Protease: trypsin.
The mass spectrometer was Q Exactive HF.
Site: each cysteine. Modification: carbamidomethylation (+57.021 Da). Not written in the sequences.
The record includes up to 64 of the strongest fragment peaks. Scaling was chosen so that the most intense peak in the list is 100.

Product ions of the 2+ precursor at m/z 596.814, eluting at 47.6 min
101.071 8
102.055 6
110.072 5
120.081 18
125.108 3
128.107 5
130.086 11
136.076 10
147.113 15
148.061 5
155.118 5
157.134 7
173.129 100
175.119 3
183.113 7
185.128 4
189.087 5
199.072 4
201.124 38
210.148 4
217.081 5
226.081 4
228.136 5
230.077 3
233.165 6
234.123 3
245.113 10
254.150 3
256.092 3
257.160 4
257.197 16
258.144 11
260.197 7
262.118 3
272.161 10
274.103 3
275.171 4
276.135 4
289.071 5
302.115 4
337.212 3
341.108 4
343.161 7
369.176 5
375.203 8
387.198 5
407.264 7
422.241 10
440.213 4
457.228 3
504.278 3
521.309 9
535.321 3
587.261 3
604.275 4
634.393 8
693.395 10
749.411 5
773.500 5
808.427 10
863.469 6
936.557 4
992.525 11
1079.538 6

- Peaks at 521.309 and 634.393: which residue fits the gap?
  A difference of 113.084 is observed; it matches leucine or isoleucine (L/I), residue mass 113.084.

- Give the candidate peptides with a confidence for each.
  LSENDLNFIK (confidence 99%)

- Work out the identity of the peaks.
  102.055 imm. E
120.081 imm. F
130.086 y1-17
147.113 y1
173.129 a2
183.113 b2-18
189.087 internal SE-28
199.072 internal SE-18
201.124 b2
217.081 internal SE
228.136 internal LN
230.077 internal ND
234.123 internal NF-28
260.197 y2
262.118 internal NF
343.161 internal NDL
375.203 internal LNF
407.264 y3
504.278 y4-17
521.309 y4
634.393 y5
863.469 y7
1079.538 y9

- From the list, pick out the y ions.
  y1, y2, y3, y4, y5, y7 and y9.